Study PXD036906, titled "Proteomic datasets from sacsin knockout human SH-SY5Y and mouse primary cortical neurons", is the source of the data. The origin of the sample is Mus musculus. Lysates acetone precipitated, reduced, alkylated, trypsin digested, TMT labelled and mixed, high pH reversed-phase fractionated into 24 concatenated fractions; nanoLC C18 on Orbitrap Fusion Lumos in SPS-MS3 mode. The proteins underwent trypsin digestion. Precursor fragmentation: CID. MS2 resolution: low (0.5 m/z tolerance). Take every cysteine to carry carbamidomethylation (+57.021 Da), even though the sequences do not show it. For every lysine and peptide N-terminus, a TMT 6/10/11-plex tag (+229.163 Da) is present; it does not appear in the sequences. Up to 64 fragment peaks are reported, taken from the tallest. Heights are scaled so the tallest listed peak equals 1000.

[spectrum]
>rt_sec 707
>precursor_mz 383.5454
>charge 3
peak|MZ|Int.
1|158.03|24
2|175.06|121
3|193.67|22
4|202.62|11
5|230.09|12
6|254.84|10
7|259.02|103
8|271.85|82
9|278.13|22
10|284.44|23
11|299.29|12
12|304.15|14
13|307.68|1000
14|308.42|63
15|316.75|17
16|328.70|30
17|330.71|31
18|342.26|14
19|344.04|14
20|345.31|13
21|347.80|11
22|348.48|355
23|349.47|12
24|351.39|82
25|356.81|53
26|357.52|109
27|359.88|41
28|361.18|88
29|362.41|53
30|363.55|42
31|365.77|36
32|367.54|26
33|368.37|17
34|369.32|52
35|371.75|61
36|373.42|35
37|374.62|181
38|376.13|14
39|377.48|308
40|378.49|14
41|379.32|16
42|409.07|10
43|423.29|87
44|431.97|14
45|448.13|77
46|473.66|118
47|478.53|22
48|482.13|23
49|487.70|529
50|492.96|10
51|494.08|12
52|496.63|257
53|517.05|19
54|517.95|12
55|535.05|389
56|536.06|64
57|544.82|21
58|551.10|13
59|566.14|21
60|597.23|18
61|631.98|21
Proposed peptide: RLDSSGER [0.99]
Modified residues: only the fixed ones; Elemental formula: C43[13C]4H82N15[15N]O17; Calculated mass: 1147.6148 Da; Error: -0.4 ppm; Intensity explained: 58%; Bond coverage: 5 of 7; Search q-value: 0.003; From protein: E3 ubiquitin-protein ligase HECTD1 (Hectd1, Q69ZR2); Organism: Mus musculus
Fragment matches:
  307.68 b3++
  487.70 b7++
  535.05 y5
  377.48 parent-H2O+++
  175.06 y1
  259.02 y5-H2O++
  361.18 y3
  423.29 b6++
  351.39 b4++
  448.13 y4
  536.06 y5 M+1
  158.03 y1-NH3